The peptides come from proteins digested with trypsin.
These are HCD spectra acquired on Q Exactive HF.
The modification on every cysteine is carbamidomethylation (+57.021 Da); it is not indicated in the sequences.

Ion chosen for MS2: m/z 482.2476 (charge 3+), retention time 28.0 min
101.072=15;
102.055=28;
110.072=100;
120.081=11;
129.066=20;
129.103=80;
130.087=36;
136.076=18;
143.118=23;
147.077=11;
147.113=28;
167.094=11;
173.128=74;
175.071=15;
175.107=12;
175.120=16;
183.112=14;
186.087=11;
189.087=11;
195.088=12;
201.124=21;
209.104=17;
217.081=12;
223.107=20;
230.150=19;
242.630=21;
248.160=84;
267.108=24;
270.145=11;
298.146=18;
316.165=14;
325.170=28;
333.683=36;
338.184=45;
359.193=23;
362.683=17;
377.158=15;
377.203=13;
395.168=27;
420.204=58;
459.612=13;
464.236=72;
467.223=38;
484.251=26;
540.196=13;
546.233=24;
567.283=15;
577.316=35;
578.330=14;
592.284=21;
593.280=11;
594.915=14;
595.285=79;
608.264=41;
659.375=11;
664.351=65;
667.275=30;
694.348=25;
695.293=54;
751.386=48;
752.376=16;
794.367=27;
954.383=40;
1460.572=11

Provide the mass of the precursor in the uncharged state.
Multiplying (m/z − 1.00728) by 3 gives a neutral mass of 1443.721 Da.

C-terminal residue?
Lysine (K)

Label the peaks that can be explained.
- y1, 147.113
- y2, 248.160
- y3, 377.203
- y4, 464.236
- y5, 577.316
- y6, 664.351
- y7, 751.386
- b2, 201.124
- b3, 338.184
- b4, 467.223
- b5, 595.285
- b5^2, 298.146
- b6, 694.348
- y1-H2O, 129.103
- y1-NH3, 130.087
- y2-H2O, 230.150
- y3-H2O, 359.193
- b2-H2O, 183.112
- a2, 173.128
- int SS-CO, 147.077
- int SS, 175.071
- int SE-CO, 189.087
- int SE, 217.081
- int HE, 267.108
- int HEQ-H2O, 377.158
- int HEQ, 395.168
- immonium Q, 101.072
- immonium E, 102.055
- immonium H, 110.072

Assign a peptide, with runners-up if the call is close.
SIHEQVSSISETK
Assignment confidence: 99%

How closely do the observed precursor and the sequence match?
The error is +0.3 ppm, given a calculated m/z of 482.2475.

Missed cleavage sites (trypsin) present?
Missed cleavages: none.

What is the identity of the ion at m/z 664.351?
Ion y6 is the peak at m/z 664.351: the last 6 residues (SISETK), charge 1+.